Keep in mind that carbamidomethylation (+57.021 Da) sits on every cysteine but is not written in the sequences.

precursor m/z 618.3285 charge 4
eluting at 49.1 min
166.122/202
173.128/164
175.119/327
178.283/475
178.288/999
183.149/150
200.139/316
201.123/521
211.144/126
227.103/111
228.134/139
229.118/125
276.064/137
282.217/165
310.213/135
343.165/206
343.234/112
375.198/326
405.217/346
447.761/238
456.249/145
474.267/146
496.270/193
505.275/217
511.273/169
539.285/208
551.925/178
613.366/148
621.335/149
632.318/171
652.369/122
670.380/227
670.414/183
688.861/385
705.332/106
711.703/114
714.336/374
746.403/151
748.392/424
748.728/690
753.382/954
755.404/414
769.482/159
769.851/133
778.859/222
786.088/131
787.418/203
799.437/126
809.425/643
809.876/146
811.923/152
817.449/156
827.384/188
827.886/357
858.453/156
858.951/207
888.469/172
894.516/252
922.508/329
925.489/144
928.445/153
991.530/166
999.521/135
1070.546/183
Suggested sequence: NLLREEPLEILREEDFVAER, probability 0.99
Formula: C108H176N30O36
Bond coverage: 10 of 19
Protein: Glutamate--cysteine ligase (gshA, Q8X900)
Location: 473-492
Precursor neutral mass: 2469.285 Da
Identified fragments: 753.382 = y12(2+), 748.728 = y18(3+)+i, 748.392 = y18(3+), 755.404 = b6, 688.861 = y11(2+), 175.119 = y1, 375.198 = y3, 200.139 = a2, 539.285 = b9-17(2+), 858.951 = y14(2+)+i, 632.318 = y10(2+), 858.453 = y14(2+), 621.335 = y5, 474.267 = y4, 925.489 = b15(2+), 228.134 = b2, 786.088 = y19(3+), 652.369 = b11-17(2+)

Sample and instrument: Biological source: Escherichia coli. Anti-FLAG pulldown with TEV elution; sulfo-SDA crosslinking (50-1000 µM) with UV stimulation at 365 nm; LysC/trypsin digestion; Superdex peptide SEC fractionation; nanoLC on 50 cm EASY-Spray C18; Orbitrap Fusion Lumos DDA with HCD; xiSEARCH. Digested with trypsin. Acquisition instrument: Orbitrap Fusion Lumos.